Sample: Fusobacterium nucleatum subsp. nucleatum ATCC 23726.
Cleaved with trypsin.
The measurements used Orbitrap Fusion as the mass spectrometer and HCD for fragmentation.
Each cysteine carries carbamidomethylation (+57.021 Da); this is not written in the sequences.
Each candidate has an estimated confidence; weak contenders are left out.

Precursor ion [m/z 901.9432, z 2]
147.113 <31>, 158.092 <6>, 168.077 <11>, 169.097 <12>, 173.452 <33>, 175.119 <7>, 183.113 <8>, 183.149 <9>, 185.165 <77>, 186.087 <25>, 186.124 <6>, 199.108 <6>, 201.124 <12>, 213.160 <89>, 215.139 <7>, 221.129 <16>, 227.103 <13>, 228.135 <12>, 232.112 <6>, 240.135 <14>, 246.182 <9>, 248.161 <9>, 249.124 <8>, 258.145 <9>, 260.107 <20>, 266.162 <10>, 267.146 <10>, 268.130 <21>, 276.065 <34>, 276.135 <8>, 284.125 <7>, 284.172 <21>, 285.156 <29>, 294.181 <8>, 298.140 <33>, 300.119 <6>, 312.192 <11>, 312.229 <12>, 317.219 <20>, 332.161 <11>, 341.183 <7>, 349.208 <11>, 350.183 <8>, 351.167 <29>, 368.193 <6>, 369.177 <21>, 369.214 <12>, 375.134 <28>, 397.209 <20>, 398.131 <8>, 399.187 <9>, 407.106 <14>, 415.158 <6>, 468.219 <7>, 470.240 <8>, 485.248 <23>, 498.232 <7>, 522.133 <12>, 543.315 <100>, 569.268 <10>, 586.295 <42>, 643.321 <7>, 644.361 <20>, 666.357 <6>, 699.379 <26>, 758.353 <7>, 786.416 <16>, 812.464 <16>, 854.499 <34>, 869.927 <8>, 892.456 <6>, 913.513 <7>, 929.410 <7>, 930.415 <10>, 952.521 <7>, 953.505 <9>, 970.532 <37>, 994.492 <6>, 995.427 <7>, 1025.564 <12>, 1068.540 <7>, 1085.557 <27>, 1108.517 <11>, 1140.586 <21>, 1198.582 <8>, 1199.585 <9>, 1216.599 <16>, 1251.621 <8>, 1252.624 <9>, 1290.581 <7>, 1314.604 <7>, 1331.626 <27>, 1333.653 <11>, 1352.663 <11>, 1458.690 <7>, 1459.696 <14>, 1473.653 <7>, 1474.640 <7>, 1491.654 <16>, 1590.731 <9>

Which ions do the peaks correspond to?
147.113 [y1], 284.172 [y2], 485.248 [y4], 586.295 [y5], 699.379 [y6], 812.464 [y7], 913.513 [y8], 970.532 [y9], 1085.557 [y10], 1216.599 [y11], 1331.626 [y12], 1491.654 [y13], 1590.731 [y14], 213.160 [b2], 312.229 [b3], 266.162 [y2-18], 267.146 [y2-17], 468.219 [y4-17], 952.521 [y9-18], 953.505 [y9-17], 1068.540 [y10-17], 1198.582 [y11-18], 1314.604 [y12-17], 1473.653 [y13-18], 1474.640 [y13-17], 1199.585 [b11-18], 185.165 [a2], 375.134 [int. VCD], 407.106 [int. CDM], 522.133 [int. CDMD]

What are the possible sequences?
LVVCDMDGTLLTSNHK - firm

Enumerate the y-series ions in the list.
y1, y2, y4, y5, y6, y7, y8, y9, y10, y11, y12, y13 and y14.

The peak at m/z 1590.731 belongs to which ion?
m/z 1590.731 is identified as y14, representing the last 14 residues (VCDMDGTLLTSNHK), charge 1+.